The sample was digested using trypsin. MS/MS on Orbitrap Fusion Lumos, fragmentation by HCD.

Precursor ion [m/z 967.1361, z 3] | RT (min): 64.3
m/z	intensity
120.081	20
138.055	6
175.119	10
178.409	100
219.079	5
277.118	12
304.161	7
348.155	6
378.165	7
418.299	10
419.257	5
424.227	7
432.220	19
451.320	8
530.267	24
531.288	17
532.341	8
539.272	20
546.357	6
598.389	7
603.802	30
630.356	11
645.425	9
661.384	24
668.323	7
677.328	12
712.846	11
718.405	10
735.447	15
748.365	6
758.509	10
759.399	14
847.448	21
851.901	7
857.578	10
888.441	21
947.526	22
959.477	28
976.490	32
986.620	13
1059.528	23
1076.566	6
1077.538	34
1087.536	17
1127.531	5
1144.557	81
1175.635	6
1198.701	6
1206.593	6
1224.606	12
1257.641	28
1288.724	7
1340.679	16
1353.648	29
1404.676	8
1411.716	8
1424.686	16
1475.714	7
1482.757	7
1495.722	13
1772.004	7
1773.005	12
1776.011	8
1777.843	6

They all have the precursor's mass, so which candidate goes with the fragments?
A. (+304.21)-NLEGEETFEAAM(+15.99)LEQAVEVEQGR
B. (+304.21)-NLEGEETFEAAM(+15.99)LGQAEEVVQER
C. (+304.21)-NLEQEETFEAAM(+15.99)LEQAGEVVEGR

(+304.21)-NLEGEETFEAAM(+15.99)LGQAEEVVQER, listed as B. A count of matched b and y ions gives 16 for A, 24 for B and 8 for C.

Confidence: 0.99
Fragment assignments:
- y10, 1144.557
- b7, 1077.538
- b6, 976.490
- b9, 1353.648
- y11, 1257.641
- y8, 959.477
- b3, 661.384
- b7-H2O, 1059.528
- b5, 847.448
- y7, 888.441
- Imm-F, 120.081
- y3, 432.220
- y4, 531.288
- y9, 1087.536
- y12-CH4SO, 1340.679
- b10, 1424.686
- y6, 759.399
- b11, 1495.722
- b8, 1224.606
- int(FE), 277.118
- y5, 630.356
- y1, 175.119
- b4, 718.405
- y13-CH4SO, 1411.716
- b2, 532.341
- y12, 1404.676
- y14-CH4SO, 1482.757
- int(ETF), 378.165
- y13, 1475.714
- y2, 304.161
- int(FEA), 348.155
- b8-H2O, 1206.593
- int(AM(+15.99)), 219.079
- y10-NH3, 1127.531
- b1, 419.257